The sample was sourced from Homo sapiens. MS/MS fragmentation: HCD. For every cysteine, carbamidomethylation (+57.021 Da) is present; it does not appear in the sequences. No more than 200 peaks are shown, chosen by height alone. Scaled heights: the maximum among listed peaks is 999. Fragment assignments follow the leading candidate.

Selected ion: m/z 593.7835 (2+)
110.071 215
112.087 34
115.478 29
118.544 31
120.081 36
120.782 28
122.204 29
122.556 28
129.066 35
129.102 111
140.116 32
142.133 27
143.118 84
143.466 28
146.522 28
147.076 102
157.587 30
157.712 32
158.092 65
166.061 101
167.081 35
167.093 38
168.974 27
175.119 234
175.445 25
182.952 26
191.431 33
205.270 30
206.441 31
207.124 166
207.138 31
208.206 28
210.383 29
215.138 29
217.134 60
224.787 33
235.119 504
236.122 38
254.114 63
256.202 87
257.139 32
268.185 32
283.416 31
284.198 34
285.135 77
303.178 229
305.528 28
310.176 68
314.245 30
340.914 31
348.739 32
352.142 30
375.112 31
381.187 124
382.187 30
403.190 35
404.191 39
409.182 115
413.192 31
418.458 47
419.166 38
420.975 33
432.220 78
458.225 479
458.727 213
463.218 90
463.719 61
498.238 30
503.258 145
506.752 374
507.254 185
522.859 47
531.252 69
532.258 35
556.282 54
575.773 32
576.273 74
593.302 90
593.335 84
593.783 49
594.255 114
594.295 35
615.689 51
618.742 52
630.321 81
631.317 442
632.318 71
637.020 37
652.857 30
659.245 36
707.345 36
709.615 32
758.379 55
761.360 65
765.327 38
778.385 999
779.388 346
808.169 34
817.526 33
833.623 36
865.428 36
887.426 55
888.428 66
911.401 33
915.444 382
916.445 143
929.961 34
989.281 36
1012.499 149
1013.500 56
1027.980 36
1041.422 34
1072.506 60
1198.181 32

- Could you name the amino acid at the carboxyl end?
  Residue: arginine (R).

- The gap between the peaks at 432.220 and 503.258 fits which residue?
  They sit 71.038 apart, and that matches alanine (A) (residue mass 71.037).

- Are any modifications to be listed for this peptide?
  No modification to report.

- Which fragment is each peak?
  175.119 y1 +R; 303.178 y2 +Q; 432.220 y3 +E; 503.258 y4 +A; 631.317 y5 +Q; 778.385 y6 +F; 915.444 y7 +H; 458.225 y7^2; 1012.499 y8 +P; 506.752 y8^2; 409.182 b4; 158.092 y1-NH3; 761.360 y6-NH3; 381.187 y6-NH3^2; 498.238 y8-NH3^2; 254.114 b3-H2O; 147.076 a2; 593.783 p^2; 207.124 int. PH-CO; 235.119 int. PH; 257.139 int. HF-CO; 285.135 int. HF; 382.187 int. PHF; 413.192 int. HFQ; 110.071 H immonium; 112.087 R-NH3 immonium; 120.081 F immonium; 236.122 int. PH isotope; 458.727 y7^2 isotope; 507.254 y8^2 isotope; 632.318 y5 isotope; 779.388 y6 isotope; 916.445 y7 isotope; 1013.500 y8 isotope

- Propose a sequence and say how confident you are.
  SSPHFQAEQR (0.99)

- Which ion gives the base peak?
  The ion y6 gives the peak at m/z 778.385; it corresponds to the last 6 residues (FQAEQR), charge 1+.

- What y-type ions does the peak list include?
  y1, y2, y3, y4, y5, y6, y7 and y8.

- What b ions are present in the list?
  b4.

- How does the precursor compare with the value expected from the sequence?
  The error is -0.2 ppm, given a calculated m/z of 593.7836.